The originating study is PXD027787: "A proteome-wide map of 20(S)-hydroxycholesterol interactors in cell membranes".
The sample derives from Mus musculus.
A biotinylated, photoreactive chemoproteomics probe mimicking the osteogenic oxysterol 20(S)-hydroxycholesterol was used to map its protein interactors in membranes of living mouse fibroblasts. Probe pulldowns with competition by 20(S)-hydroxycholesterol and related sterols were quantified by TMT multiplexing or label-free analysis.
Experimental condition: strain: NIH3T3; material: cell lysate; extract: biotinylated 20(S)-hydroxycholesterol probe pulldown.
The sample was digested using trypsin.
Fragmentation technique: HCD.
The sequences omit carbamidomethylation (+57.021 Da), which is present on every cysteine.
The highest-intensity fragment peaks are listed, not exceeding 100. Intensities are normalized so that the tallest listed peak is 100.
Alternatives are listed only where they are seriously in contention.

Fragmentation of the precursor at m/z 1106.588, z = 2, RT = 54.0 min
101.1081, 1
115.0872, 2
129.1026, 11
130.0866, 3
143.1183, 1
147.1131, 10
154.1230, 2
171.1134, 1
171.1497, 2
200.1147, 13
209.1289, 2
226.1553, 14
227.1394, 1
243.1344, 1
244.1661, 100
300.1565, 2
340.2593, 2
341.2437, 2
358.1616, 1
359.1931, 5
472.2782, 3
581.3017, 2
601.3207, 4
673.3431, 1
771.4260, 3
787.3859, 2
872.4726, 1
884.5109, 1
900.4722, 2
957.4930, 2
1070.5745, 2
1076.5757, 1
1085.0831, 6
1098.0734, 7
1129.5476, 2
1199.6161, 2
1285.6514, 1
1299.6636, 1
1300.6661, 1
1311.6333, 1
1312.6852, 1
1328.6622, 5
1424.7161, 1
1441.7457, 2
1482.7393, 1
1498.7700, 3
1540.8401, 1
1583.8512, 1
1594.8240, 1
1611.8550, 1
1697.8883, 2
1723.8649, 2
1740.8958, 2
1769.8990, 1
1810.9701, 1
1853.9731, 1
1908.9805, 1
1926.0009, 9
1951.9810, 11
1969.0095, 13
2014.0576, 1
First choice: (carb)-RPFTQNLGLEELGIELDPK - 75%
Neutral mass: 2211.161 Da
Fragment ions: imm. K at 101.1081, y1-H2O at 129.1026, y1-NH3 at 130.0866, internal-LG-CO at 143.1183, y1 at 147.1131, internal-LG at 171.1134, b1 at 200.1147, y2-H2O at 226.1553, y2-NH3 at 227.1394, internal-LE at 243.1344, y2 at 244.1661, internal-GLE at 300.1565, internal-ELD at 358.1616, y3 at 359.1931, y4 at 472.2782, y5 at 601.3207, b5 at 673.3431, y7 at 771.4260, b6 at 787.3859, a7 at 872.4726, y8 at 884.5109, b7 at 900.4722, b8 at 957.4930, b9 at 1070.5745, precursor-NH3²⁺ at 1098.0734, b10 at 1199.6161, a11 at 1300.6661, b11-NH3 at 1311.6333, b11 at 1328.6622, b12-NH3 at 1424.7161, b12 at 1441.7457, b13 at 1498.7700, a14 at 1583.8512, b14-NH3 at 1594.8240, b14 at 1611.8550, b15-NH3 at 1723.8649, b15 at 1740.8958, b16 at 1853.9731, b17-NH3 at 1951.9810, b17 at 1969.0095